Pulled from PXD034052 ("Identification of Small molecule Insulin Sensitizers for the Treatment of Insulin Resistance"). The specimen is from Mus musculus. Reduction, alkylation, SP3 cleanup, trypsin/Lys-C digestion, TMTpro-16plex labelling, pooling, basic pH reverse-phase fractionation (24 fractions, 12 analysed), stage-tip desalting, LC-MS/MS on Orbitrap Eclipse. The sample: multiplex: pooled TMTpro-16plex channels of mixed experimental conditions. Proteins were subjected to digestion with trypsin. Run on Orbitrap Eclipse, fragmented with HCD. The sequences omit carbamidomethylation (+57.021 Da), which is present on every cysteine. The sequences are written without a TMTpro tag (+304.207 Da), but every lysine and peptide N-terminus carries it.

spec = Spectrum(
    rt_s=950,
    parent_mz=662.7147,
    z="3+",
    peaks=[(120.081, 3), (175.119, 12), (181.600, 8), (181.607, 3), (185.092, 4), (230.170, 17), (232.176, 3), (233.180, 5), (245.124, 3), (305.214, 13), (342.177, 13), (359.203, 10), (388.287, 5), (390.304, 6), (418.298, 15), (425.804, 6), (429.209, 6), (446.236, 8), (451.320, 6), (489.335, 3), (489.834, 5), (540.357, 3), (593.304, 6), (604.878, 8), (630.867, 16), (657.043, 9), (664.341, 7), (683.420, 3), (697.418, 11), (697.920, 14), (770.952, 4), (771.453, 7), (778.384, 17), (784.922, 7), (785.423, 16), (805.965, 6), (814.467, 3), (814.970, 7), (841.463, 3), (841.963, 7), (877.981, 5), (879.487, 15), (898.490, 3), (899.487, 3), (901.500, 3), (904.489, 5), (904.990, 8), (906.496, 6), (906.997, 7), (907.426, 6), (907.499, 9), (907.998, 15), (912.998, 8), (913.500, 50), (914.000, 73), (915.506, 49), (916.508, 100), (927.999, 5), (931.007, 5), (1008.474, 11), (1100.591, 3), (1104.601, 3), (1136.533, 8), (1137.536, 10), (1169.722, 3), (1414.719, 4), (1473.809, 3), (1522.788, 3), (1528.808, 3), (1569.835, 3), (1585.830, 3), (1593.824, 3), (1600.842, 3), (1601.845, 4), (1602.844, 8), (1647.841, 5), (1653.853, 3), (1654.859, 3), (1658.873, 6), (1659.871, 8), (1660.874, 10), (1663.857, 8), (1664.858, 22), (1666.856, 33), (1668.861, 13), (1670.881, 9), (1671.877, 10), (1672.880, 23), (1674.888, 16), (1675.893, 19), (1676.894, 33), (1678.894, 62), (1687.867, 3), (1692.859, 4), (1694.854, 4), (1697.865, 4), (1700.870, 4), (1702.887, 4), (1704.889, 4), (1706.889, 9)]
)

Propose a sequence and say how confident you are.
LKQTENAFSPSR
Reliability: high

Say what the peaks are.
imm. F (120.08) | y1 (175.12) | y2-NH3 (245.12) | intact tag (305.21) | y3-NH3 (342.18) | y3 (359.20) | a1 (390.30) | b1 (418.30) | b2^2+ (425.80) | y4-NH3 (429.21) | y4 (446.24) | b3^2+ (489.83) | b4^2+ (540.36) | y5 (593.30) | b5^2+ (604.88) | precursor-NH3^3+ (657.04) | y6 (664.34) | b7^2+ (697.42) | b7^2+ isotope (697.92) | b8^2+ (770.95) | y7 (778.38) | y11^2+ (784.92) | b9^2+ (814.47) | b9^2+ isotope (814.97) | y8 (907.43) | y9 (1008.47) | y10 (1136.53) | y10 isotope (1137.54)